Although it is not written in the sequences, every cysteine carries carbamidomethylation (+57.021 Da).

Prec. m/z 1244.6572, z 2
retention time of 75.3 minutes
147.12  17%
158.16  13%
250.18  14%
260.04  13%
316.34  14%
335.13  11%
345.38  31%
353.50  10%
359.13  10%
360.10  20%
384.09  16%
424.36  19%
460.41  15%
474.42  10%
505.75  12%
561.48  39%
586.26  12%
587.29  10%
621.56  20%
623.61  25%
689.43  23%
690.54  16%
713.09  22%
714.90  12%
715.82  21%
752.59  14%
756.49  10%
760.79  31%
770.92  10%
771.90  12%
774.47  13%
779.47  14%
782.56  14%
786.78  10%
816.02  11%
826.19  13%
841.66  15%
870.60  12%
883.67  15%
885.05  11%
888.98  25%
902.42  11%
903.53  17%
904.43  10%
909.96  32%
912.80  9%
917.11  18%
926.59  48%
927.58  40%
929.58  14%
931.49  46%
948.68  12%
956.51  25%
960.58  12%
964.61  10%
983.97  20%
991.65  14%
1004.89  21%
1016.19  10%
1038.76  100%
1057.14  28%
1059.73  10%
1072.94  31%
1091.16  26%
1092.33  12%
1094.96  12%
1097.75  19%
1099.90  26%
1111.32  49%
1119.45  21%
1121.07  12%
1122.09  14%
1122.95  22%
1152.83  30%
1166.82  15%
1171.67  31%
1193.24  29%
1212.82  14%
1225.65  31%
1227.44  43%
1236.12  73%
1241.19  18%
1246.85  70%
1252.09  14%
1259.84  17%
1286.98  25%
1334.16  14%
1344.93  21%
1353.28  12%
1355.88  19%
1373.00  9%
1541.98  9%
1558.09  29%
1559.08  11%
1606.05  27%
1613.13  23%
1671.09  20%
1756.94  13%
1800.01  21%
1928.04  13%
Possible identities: {"AILDAQRDTIQFGQIEGATDVVK": "99%"}
Modified residues: none | Error: +1.2 ppm | Order not shown by the fragments: A1-I2, L3-D4, A5-D8, T9-I10, G17-A18
Fragment assignments: 1038.76 = y19^2 | 1236.12 = precursor-H2O^2 | 931.49 = y9 | 561.48 = y5 | 1072.94 = b20^2 | 1171.67 = b22^2 | 1225.65 = b11 | 345.38 = y3 | 1152.83 = y21^2 | 1558.09 = b14 | 1606.05 = y15 | 689.43 = y7 | 1800.01 = b16 | 1671.09 = b15 | 1097.75 = b10 | 1355.88 = b12-NH3 | 147.12 = y1 | 460.41 = y4 | 883.67 = b8 | 1928.04 = b18 | 1559.08 = b14 13C | 1059.73 = y10 | 1373.00 = b12

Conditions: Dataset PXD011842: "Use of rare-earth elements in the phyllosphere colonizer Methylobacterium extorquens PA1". The sample derives from Methylorubrum extorquens PA1. The proteins had been digested by trypsin. Mass spectrometer: Orbitrap Fusion. Fragmentation method: HCD. Expect fragment mass errors of up to 0.5 m/z.